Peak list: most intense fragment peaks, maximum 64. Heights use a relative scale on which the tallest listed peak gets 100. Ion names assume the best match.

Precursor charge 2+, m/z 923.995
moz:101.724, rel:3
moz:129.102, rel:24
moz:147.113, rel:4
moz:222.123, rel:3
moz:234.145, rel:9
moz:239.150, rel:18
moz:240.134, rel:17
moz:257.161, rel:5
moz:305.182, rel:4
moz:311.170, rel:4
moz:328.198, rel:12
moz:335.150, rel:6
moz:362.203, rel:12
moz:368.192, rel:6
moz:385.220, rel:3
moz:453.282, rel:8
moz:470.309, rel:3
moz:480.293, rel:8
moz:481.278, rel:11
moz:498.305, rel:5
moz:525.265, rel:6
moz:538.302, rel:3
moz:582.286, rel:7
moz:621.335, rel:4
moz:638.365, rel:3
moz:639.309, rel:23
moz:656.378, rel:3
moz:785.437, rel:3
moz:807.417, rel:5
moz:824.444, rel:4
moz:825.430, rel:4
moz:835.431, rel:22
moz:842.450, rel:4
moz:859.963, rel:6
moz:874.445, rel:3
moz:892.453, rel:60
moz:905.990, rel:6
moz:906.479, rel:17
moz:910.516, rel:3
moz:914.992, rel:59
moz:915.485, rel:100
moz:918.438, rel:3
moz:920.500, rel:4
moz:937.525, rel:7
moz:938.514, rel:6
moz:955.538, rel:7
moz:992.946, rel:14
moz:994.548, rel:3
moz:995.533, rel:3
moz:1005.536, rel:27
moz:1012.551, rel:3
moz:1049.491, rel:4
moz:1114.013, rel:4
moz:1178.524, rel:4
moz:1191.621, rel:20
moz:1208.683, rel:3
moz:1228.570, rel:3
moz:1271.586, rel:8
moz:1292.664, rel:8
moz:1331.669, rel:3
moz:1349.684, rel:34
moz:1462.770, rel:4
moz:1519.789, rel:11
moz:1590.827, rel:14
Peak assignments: 147.113: y1+ +K; 234.145: y2+ +S; 305.182: y3+ +A; 362.203: y4+ +G; 525.265: y5+ +Y; 582.286: y6+ +G; 639.309: y7+ +G; 835.431: y9+ +PV; 892.453: y10+ +G; 1005.536: y11+ +L; 1191.621: y12+ +W; 1292.664: y13+ +T; 1349.684: y14+ +G; 1462.770: y15+ +I; 1519.789: y16+ +G; 1590.827: y17+ +A; 859.963: y18++ +K; 257.161: b2+ +QK; 328.198: b3+ +A; 385.220: b4+ +G; 498.305: b5+ +I; 656.378: b7+ +GT; 842.450: b8+ +W; 955.538: b9+ +L; 1012.551: b10+ +G; 1208.683: b12+ +PV; 129.102: y1-H2O+; 874.445: y10-H2O+; 1331.669: y14-H2O+; 239.150: b2-H2O+; 240.134: b2-NH3+; 311.170: b3-NH3+; 368.192: b4-NH3+; 480.293: b5-H2O+; 481.278: b5-NH3+; 538.302: b6-NH3+; 638.365: b7-H2O+; 824.444: b8-H2O+; 825.430: b8-NH3+; 937.525: b9-H2O+; 938.514: b9-NH3+; 994.548: b10-H2O+; 995.533: b10-NH3+; 470.309: a5+; 914.992: prec-H2O++; 915.485: prec-NH3++
Rank 1: QKAGIGTWLGPVGGYGASK (confidence 0.99)
Modified residues: none; Formula: C84H131N23O24; Monoisotopic mass: 1845.9737 Da; Explained intensity: 86%; Bonds covered: 17 of 18; From protein: Enterotoxin (Amuc_0216, B2UMB0); Residues: 501-519; Organism: Akkermansia muciniphila; Order not fixed by the main ion series: P11-V12

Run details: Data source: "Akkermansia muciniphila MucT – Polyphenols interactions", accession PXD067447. This sample is of Akkermansia muciniphila ATCC BAA-835 origin. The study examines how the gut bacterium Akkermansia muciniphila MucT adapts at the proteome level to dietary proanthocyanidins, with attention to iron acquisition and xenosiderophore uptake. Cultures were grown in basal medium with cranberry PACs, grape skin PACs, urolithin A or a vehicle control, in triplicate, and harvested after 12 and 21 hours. The sample: strain: MucT (ATCC BAA-835); material: cells; medium: basal medium; treatment: vehicle control; time: 21 h. Digestion was done with trypsin. Fragmentation: HCD; instrument: Orbitrap Exploris 480.